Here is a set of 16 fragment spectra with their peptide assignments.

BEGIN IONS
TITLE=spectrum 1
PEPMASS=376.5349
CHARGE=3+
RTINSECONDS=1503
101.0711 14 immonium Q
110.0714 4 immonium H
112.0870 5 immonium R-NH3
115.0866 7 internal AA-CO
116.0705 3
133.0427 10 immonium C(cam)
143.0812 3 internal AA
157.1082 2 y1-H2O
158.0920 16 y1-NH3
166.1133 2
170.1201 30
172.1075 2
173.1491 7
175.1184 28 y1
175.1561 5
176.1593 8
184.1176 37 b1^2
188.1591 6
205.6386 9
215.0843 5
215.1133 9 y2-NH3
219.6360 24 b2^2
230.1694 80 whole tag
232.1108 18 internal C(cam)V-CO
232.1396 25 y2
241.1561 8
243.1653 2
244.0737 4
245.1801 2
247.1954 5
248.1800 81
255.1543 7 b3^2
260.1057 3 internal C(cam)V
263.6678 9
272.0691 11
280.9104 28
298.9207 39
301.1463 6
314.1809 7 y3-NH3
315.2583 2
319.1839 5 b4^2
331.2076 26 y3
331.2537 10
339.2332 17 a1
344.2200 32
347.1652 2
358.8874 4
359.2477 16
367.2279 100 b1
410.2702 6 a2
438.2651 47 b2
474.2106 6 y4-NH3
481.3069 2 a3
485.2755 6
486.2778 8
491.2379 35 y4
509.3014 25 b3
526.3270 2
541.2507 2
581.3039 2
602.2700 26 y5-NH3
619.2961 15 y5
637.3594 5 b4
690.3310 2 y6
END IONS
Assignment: (tmt)-HAAQC(cam)VGR (prob. 0.99)
Bond coverage: 7 of 7
Protein: General transcription and DNA repair factor IIH helicase subunit XPD (Ercc2, O08811)
Residues: 659-666
Organism: Mus musculus

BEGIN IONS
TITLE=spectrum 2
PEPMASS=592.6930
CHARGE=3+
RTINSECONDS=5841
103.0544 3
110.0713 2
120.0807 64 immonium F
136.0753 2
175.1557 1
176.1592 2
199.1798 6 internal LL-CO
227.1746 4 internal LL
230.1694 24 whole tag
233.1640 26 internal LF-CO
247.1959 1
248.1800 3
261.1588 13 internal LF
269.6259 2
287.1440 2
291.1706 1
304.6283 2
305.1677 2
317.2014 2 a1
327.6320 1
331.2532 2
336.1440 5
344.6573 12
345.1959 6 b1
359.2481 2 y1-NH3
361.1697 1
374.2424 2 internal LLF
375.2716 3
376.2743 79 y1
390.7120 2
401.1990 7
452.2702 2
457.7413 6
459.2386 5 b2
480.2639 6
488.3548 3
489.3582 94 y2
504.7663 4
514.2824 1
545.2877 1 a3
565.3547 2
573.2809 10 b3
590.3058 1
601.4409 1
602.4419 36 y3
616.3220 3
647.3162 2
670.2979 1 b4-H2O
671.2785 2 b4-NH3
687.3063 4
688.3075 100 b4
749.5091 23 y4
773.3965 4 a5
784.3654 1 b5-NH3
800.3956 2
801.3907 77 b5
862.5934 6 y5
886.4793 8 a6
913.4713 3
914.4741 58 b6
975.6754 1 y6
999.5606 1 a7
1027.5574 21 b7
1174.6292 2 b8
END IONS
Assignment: (tmt)-DNNDLLLFILK(tmt) (prob. 0.99)
Bond coverage: 10 of 10
Protein: DNA replication licensing factor MCM2 (Mcm2, P97310)
Residues: 827-837
Organism: Mus musculus

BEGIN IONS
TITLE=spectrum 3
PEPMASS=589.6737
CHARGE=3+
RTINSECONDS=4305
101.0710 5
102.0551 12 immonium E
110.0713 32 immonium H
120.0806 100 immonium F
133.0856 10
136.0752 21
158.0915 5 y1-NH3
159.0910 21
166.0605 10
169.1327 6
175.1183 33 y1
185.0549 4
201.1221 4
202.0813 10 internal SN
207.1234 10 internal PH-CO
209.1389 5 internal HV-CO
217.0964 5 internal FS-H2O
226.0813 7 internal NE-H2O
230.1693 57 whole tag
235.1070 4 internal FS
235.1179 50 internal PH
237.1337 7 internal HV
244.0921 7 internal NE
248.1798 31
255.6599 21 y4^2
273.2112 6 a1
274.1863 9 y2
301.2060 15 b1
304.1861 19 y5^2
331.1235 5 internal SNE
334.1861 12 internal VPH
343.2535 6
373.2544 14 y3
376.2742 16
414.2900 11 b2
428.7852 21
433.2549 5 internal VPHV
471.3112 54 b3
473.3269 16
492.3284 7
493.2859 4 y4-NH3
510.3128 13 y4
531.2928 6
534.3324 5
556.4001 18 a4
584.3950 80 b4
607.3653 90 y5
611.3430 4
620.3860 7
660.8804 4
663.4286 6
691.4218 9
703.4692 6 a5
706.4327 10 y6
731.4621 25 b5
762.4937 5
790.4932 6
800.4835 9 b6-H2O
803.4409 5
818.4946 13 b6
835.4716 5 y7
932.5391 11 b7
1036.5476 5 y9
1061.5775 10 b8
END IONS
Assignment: (tmt)-ALGLFSNEVPHVVR (prob. 0.99)
Bond coverage: 13 of 13
Protein: WD repeat domain 36 (Wdr36, Q3TAQ9)
Residues: 22-35
Organism: Mus musculus

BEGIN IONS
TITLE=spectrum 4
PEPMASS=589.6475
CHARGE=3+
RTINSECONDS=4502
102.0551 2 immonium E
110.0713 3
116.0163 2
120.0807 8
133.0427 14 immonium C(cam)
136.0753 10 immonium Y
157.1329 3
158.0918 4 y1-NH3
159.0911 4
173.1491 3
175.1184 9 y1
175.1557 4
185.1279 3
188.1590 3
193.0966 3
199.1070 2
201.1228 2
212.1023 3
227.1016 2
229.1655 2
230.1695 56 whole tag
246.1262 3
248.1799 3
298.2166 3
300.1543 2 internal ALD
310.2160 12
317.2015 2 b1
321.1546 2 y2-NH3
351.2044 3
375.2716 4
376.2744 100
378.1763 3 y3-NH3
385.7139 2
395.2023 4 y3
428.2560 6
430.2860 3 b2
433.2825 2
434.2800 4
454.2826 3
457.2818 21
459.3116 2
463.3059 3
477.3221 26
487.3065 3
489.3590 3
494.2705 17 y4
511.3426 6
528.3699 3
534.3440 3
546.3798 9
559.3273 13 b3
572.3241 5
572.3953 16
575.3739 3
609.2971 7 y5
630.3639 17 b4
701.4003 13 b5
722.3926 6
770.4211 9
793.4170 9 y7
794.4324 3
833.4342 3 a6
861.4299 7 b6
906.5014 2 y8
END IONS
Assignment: (tmt)-SLEAAC(cam)LALDVGYR (prob. 0.99)
Bond coverage: 11 of 13

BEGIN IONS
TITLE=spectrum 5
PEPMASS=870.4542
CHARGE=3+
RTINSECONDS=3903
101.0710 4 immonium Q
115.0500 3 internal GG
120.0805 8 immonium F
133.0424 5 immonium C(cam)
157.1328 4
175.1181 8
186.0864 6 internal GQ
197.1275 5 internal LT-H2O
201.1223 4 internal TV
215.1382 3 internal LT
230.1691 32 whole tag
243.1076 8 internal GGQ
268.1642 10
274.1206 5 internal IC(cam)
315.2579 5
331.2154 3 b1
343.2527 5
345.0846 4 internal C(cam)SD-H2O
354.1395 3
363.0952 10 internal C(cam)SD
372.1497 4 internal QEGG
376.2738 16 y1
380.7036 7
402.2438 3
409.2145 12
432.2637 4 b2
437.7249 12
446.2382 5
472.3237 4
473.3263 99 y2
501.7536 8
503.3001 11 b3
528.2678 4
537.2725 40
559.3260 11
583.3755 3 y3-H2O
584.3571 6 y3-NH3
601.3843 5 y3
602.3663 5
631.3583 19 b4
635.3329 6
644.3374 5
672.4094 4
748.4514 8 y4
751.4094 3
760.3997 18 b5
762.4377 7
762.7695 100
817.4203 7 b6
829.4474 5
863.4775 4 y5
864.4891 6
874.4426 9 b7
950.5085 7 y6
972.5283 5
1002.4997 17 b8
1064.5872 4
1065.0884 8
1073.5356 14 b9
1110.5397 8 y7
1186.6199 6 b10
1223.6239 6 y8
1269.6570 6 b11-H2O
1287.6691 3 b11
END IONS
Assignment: (tmt)-TTAQEGGQALTVIC(cam)SDFQPK(tmt) (prob. 0.99)
Bond coverage: 19 of 19
Protein: T-cell surface glycoprotein CD5 (Cd5, P13379)
Residues: 254-273
Organism: Mus musculus

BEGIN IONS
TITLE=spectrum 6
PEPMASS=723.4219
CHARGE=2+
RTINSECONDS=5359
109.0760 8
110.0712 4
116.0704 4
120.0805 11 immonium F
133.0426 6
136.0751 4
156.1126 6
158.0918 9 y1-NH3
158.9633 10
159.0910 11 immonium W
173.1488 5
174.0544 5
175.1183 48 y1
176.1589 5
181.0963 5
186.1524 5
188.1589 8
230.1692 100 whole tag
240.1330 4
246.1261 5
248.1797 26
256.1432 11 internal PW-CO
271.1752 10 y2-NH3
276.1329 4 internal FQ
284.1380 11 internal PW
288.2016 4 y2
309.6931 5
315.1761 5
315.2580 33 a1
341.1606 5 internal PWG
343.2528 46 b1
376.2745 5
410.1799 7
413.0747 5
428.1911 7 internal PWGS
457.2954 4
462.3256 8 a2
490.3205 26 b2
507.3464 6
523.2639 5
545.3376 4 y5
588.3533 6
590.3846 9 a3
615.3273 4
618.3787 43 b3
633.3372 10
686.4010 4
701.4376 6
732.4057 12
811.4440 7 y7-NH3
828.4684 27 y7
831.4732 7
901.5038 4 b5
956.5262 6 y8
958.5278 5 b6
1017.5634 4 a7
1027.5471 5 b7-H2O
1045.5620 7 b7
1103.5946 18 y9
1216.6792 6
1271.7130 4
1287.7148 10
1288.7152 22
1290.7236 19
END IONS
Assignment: (tmt)-LFQPWGSILR (prob. 0.99)
Bond coverage: 8 of 9
Protein: E3 ubiquitin-protein ligase CBL-B (Cblb, Q3TTA7)
Residues: 239-248
Organism: Mus musculus

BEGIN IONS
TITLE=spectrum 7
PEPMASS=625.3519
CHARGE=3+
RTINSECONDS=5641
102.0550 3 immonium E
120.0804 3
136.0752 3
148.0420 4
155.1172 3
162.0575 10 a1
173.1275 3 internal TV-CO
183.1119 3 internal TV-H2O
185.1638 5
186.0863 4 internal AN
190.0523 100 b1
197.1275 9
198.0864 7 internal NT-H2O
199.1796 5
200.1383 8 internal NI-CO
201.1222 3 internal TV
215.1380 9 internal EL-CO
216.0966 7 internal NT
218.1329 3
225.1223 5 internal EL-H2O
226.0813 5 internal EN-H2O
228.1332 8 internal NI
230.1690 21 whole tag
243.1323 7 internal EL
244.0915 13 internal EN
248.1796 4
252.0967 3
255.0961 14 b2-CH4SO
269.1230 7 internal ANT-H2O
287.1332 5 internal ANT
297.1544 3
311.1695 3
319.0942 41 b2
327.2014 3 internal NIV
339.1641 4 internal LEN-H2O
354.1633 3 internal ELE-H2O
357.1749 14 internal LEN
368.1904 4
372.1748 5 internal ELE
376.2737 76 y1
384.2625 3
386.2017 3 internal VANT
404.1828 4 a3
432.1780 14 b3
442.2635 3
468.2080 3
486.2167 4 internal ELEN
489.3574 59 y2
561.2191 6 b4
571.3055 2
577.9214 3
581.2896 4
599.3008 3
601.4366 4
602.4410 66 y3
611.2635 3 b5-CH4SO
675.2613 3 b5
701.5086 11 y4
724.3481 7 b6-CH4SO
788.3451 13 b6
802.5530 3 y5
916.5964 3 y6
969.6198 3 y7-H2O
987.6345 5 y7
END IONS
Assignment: (ac)-M(ox)ELENIVANTVLLK(tmt) (prob. 0.99)
Bond coverage: 13 of 13

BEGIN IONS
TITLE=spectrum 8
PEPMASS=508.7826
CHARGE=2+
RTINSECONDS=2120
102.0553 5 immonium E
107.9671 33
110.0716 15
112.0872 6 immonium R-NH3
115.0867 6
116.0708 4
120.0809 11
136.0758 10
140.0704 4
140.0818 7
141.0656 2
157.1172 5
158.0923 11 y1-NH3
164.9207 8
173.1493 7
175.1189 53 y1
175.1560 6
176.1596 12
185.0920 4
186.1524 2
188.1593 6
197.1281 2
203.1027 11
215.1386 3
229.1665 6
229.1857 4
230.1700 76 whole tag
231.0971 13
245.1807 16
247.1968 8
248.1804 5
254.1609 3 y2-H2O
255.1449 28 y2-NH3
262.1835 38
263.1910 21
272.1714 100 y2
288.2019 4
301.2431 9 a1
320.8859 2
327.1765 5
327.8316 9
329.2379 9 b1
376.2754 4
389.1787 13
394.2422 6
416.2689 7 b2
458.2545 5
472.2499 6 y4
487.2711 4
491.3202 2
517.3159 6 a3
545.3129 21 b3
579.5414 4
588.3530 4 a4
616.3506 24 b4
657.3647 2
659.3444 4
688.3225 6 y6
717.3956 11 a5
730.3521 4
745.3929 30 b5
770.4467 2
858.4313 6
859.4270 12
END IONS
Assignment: (tmt)-VSEAEPR (prob. 0.98)
Bond coverage: 6 of 6
Protein: eEF1A lysine and N-terminal methyltransferase (Mettl13, Q91YR5)
Residues: 193-199
Organism: Mus musculus

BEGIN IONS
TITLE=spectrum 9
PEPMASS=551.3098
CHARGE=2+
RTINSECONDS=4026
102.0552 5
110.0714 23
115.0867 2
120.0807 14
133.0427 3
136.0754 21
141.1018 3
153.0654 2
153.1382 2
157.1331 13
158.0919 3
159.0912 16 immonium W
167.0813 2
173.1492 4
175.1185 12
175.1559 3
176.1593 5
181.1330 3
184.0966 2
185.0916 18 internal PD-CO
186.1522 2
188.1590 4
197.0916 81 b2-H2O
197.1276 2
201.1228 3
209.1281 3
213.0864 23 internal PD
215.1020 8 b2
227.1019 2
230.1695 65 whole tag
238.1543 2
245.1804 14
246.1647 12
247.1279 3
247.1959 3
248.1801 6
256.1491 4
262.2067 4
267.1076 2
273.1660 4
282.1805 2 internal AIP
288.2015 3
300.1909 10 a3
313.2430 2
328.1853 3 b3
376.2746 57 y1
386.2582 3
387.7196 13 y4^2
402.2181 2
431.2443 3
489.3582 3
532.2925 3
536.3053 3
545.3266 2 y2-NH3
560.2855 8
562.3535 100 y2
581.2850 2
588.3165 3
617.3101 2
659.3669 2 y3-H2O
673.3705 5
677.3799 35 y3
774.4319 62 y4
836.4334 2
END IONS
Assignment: (ac)-TAIPDWK(tmt) (prob. 0.98)
Bond coverage: 5 of 6
Protein: Phostensin (Ppp1r18, Q8BQ30)
Residues: 2-8
Organism: Mus musculus

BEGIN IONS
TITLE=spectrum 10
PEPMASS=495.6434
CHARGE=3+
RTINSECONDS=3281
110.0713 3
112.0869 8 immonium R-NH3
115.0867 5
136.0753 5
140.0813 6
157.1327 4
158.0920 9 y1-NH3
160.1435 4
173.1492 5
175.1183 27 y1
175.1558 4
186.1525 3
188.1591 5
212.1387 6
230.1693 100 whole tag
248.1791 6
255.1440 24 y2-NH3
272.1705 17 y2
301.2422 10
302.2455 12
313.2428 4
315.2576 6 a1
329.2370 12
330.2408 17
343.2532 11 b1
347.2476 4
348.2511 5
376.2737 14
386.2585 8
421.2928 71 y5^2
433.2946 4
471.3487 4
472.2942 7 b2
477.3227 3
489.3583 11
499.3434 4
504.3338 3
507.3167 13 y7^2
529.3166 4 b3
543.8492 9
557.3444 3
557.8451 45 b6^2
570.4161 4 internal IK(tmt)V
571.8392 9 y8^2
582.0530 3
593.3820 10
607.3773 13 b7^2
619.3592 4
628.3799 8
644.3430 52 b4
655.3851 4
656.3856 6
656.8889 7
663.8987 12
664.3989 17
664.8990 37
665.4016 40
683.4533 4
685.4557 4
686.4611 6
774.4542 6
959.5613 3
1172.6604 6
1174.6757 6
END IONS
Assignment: (tmt)-LEGDIK(tmt)VPR (prob. 0.99)
Bond coverage: 7 of 8
Protein: AHNAK nucleoprotein (Ahnak, E9Q616)
Residues: 3046-3054
Organism: Mus musculus

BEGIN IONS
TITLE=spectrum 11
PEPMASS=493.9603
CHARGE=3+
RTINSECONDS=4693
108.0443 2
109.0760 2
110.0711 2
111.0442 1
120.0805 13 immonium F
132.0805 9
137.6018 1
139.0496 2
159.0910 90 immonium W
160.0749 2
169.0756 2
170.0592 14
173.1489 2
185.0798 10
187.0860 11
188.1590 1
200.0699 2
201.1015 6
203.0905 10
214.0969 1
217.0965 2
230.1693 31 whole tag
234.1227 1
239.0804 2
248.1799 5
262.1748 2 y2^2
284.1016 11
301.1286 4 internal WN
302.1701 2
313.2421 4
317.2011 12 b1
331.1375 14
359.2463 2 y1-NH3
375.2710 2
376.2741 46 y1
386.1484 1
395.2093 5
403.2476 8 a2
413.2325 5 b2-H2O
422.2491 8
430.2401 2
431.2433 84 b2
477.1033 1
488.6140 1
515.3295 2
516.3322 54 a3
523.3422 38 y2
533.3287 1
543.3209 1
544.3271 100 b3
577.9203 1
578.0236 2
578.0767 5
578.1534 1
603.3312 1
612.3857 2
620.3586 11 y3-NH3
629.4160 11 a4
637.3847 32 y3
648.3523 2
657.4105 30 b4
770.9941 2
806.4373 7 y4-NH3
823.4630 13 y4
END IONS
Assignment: (tmt)-SNLIWNFK(tmt) (prob. 0.99)
Bond coverage: 7 of 7
Protein: DnaJ heat shock protein family (Hsp40) member C13 (Dnajc13, D4AFX7)
Residues: 777-784
Organism: Mus musculus

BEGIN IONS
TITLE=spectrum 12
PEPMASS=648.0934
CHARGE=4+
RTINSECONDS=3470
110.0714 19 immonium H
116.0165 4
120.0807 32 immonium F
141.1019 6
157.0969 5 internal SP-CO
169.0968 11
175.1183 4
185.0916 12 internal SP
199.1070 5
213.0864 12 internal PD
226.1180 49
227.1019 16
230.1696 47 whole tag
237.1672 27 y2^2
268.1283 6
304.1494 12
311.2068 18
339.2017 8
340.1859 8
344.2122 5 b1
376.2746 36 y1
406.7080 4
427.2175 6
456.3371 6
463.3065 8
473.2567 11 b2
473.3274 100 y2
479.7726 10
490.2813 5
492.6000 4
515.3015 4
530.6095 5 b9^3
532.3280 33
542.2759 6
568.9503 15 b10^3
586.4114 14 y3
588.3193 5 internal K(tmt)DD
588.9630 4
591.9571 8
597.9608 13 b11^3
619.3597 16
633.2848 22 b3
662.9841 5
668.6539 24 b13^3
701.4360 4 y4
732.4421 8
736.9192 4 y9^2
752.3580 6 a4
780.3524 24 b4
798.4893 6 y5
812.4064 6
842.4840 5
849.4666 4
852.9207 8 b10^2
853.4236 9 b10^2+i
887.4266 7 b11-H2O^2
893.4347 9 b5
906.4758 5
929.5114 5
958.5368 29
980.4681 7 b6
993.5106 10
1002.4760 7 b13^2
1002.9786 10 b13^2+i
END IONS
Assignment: (tmt)-NEC(cam)FLSHK(tmt)DDSPDLPK(tmt) (prob. 0.99)
Bond coverage: 14 of 15
Protein: Albumin (ALB, P02769)
Residues: 123-138
Organism: Bos taurus

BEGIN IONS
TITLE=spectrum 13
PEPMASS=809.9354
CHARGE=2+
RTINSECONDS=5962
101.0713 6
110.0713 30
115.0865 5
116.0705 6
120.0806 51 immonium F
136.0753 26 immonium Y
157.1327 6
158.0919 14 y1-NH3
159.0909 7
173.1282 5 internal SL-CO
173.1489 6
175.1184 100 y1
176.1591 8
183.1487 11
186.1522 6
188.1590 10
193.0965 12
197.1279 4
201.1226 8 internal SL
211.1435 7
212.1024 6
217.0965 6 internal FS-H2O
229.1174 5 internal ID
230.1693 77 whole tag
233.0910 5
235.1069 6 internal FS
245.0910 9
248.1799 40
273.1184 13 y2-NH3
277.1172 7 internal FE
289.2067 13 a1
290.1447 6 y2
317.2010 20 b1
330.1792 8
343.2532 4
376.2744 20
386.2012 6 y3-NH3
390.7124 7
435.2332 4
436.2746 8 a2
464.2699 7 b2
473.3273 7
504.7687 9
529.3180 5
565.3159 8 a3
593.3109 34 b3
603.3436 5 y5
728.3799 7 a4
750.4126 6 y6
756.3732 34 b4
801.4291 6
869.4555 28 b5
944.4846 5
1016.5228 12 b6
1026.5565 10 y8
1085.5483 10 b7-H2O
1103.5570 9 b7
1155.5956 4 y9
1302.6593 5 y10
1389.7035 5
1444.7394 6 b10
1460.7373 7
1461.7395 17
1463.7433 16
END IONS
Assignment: (tmt)-SFEYLFSLIDR (prob. 0.99)
Bond coverage: 9 of 10
Protein: Kinesin-like protein KIF15 (Kif15, Q6P9L6)
Residues: 139-149
Organism: Mus musculus

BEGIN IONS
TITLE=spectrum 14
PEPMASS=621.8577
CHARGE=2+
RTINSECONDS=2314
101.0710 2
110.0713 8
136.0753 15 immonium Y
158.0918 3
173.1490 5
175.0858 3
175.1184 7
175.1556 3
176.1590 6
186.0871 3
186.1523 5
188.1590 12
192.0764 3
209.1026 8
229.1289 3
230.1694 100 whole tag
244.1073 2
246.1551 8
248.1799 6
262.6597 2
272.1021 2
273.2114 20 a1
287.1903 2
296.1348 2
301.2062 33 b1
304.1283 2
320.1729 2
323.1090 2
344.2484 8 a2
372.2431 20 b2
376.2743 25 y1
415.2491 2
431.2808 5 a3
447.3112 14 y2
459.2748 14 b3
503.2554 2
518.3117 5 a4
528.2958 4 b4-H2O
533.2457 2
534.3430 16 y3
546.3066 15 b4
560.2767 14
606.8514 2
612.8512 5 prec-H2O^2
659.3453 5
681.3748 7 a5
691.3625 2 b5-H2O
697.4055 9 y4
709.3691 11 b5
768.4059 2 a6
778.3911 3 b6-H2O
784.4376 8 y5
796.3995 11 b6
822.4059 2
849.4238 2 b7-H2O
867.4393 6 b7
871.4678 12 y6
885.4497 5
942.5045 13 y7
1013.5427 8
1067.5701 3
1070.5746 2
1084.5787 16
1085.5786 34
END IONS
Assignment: (tmt)-AASSYSAK(tmt) (prob. 0.99)
Bond coverage: 7 of 7
Protein: Valine--tRNA ligase (Vars1, Q9Z1Q9)
Residues: 1222-1229
Organism: Mus musculus

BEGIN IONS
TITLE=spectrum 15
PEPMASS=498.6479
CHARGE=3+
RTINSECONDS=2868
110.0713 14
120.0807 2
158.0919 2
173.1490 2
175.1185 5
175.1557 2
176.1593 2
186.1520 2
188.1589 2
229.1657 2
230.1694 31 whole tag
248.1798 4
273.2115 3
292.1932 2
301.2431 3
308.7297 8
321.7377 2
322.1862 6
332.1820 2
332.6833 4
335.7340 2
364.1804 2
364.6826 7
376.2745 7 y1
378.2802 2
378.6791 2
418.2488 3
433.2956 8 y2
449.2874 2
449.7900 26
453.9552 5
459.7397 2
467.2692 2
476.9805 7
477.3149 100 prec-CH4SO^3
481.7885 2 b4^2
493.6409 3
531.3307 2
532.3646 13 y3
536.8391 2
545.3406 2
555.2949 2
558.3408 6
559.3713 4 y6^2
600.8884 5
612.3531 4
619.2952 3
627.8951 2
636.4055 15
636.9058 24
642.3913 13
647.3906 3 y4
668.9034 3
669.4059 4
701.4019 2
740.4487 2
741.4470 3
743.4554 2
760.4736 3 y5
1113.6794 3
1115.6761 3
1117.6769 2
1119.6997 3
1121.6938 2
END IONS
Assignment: (tmt)-M(ox)K(tmt)LDVGK(tmt) (prob. 0.90)
Bond coverage: 6 of 6
Protein: Extended synaptotagmin-1 (Esyt1, Q3U7R1)
Residues: 406-412
Organism: Mus musculus

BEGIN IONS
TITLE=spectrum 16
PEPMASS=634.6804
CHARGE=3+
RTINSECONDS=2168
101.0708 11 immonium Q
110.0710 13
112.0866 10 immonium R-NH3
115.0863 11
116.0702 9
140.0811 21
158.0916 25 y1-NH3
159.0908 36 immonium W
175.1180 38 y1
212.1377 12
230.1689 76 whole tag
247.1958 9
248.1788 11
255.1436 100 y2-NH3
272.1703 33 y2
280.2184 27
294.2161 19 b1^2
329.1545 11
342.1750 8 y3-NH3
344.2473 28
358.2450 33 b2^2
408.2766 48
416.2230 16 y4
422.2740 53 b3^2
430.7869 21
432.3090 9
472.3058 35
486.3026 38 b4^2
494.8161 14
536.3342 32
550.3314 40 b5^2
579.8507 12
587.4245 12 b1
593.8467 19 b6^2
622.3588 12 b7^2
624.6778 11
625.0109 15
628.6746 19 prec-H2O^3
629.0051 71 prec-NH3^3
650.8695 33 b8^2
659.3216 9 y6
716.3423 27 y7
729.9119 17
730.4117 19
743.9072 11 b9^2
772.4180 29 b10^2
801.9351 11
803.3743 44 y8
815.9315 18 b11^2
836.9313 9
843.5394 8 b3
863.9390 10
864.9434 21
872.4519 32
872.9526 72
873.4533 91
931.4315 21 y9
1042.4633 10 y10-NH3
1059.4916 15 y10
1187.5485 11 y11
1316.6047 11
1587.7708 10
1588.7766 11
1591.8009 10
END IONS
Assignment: (tmt)-K(tmt)QQQQSGGWGSPR (prob. 0.99)
Bond coverage: 12 of 12

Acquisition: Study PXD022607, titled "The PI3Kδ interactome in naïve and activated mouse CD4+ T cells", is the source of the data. This sample is of Mus musculus origin. Recorded for this sample: material: CD4+ T cell blasts; extract: streptavidin affinity purification; mixed: p110δ-AviTag vs control pull-down, unstimulated vs TCR-stimulated. Proteolysis was carried out with trypsin. Instrument used: Q Exactive Plus. Fragmentation used: HCD.